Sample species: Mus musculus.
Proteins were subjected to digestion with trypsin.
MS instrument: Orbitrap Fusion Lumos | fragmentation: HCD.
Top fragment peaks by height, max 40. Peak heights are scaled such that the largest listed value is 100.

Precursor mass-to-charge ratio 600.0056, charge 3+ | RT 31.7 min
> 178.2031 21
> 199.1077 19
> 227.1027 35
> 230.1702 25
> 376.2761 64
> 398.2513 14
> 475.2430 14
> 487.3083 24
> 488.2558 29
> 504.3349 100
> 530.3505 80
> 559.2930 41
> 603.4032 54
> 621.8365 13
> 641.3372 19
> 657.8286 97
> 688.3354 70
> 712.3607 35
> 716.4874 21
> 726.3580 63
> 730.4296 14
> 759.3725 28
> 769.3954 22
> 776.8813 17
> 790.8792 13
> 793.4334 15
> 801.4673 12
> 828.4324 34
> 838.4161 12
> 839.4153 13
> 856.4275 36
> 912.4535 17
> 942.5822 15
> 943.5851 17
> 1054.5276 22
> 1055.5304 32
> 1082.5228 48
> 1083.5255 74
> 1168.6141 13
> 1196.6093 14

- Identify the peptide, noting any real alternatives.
  RLQENQSPELVQK[TMT6plex]
How sure: almost certain
Next best: none

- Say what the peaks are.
  230.1702: intact tag, 376.2761: y1, 398.2513: b3, 487.3083: y2-17, 504.3349: y2, 603.4032: y3, 641.3372: b5, 716.4874: y4, 769.3954: b6, 828.4324: a7, 838.4161: b7-18, 839.4153: b7-18 iso1, 856.4275: b7, 942.5822: y6, 943.5851: y6 iso1, 1054.5276: a9, 1082.5228: b9

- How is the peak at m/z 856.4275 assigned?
  What appears at m/z 856.4275 is b7, namely the first 7 residues (RLQENQS), charge 1+.